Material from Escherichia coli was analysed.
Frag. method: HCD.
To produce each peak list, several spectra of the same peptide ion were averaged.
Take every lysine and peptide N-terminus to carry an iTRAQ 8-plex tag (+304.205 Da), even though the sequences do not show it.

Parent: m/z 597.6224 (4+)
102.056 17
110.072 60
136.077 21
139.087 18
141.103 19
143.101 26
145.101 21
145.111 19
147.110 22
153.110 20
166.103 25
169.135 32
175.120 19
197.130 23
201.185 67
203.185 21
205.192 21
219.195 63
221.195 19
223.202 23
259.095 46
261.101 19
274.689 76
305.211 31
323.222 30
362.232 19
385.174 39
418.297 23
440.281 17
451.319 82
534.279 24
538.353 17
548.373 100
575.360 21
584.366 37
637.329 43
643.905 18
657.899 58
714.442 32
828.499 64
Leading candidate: LKSETFILDLAPK, 99%
Modifications: only the fixed ones; Molecular formula: C90[13C]21H187N24[15N]3O29; Bonds covered: 7 of 12; Order not shown by the fragments: K2-T5, L8-D9, L10-A11
Annotation: 102.056 (immonium E); 274.689 (y2^2); 305.211 (whole tag); 418.297 (b1); 451.319 (y1); 548.373 (y2); 575.360 (b5-18^2); 584.366 (b5^2); 657.899 (b6^2); 714.442 (b7^2); 828.499 (b9^2)